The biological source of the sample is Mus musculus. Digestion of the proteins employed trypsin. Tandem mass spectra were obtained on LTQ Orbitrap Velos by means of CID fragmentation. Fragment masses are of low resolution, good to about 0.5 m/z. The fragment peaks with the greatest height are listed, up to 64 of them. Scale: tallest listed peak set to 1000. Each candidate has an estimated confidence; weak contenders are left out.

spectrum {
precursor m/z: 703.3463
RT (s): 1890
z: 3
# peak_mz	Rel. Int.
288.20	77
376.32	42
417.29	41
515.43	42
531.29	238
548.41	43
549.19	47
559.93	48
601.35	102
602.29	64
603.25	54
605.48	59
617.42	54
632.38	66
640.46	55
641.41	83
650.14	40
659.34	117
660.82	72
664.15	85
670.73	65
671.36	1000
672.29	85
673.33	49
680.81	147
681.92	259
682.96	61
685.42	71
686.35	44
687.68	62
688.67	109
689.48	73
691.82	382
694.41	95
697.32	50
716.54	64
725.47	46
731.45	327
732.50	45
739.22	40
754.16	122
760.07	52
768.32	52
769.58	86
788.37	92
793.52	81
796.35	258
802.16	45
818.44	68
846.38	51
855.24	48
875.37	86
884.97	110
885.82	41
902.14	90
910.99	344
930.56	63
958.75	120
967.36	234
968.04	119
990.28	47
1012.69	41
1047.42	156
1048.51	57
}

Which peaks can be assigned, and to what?
y2 +IR at 288.20 | y3 +E at 417.29 | y4 +N at 531.29 | y5 +Q at 659.34 | y6 +E at 788.37 | y7 +S at 875.37 | y9 +GD at 1047.42 | b4 at 632.38 | b5 +V at 731.45 | b6 +S at 818.44 | b9(2+) +NEG at 559.93 | b10(2+) +D at 617.42 | b11(2+) +S at 660.82 | b12(2+) +E at 725.47 | b14(2+) +QN at 846.38 | b15(2+) +E at 910.99 | b16(2+) +I at 967.36 | y5-H2O at 641.41 | b15-H2O(2+) at 902.14 | b5 isotope at 732.50 | y9 isotope at 1048.51

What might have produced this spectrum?
[+229.1629]-AMSLVSNEGDSEQNEIR, 0.99

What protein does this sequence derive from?
Inositol 1,4,5-trisphosphate-gated calcium channel ITPR2 (Itpr2, Q9Z329), residues 2631 to 2647.

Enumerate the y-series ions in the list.
y2, y3, y4, y5, y6, y7 and y9.

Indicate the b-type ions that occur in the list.
b4, b5, b6, b9, b10, b11, b12, b14, b15 and b16.